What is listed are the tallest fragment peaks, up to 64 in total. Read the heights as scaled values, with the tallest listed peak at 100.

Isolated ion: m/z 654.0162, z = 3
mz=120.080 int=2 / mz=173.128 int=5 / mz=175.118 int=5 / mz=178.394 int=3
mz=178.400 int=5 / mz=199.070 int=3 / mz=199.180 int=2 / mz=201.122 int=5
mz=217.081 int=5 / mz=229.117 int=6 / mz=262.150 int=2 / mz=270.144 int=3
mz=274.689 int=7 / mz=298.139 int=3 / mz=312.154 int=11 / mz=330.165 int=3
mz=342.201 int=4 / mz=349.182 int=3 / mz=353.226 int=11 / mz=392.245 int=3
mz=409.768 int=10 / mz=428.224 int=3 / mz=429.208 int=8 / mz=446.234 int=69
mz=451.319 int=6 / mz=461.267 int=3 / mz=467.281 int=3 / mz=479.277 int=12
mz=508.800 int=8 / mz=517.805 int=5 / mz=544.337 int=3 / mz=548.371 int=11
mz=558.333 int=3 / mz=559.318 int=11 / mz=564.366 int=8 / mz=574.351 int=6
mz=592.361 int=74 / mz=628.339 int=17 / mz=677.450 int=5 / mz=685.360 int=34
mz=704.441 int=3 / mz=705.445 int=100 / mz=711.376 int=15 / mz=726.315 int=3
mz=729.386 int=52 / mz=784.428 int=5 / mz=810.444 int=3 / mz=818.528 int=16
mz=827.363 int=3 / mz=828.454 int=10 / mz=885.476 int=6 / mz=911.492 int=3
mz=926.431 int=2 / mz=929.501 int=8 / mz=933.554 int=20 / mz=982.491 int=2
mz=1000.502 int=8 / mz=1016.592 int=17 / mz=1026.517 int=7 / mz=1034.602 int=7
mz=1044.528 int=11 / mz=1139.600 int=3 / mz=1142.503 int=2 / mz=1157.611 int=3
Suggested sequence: (tmtpro)-SSLLLDTVTS(ph)IPSSR (0.99)
Modified residues: a TMTpro tag on the N-terminus and phosphorylation on S10; Elemental formula: C75[13C]7H144N19[15N]2O31P; Error: +0.9 ppm; Explained intensity: 75%; Protein match: Microtubule-associated protein 1A (MAP1A, P78559); Protein positions: 865-879; Protein's organism: Homo sapiens; Measured neutral mass: 1959.027 Da; Order taken from the database: none
What each peak is: 173.128 -> int. SL-CO; 175.118 -> y1; 199.070 -> int. DT-H2O; 201.122 -> int. SL; 217.081 -> int. DT; 229.117 -> int. LD; 262.150 -> y2; 312.154 -> int. LDT-H2O; 330.165 -> int. LDT; 342.201 -> int. LLD; 349.182 -> y3; 392.245 -> b1; 428.224 -> y4-H2O; 429.208 -> y4-NH3; 446.234 -> y4; 461.267 -> b2-H2O; 479.277 -> b2; 559.318 -> y5; 564.366 -> a3; 574.351 -> b3-H2O; 592.361 -> b3; 628.339 -> y6-H3PO4; 677.450 -> a4; 705.445 -> b4; 726.315 -> y6; 729.386 -> y7-H3PO4; 818.528 -> b5; 827.363 -> y7; 828.454 -> y8-H3PO4; 926.431 -> y8; 929.501 -> y9-H3PO4; 933.554 -> b6; 1016.592 -> b7-H2O; 1034.602 -> b7; 1044.528 -> y10-H3PO4; 1142.503 -> y10; 1157.611 -> y11-H3PO4

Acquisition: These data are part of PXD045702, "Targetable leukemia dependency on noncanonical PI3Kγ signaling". Sample source (organism): Homo sapiens. Sample details: extract: phosphopeptide enrichment (Fe-NTA). Cleaved with trypsin. Tandem mass spectra were obtained on Orbitrap Fusion Lumos by means of HCD fragmentation.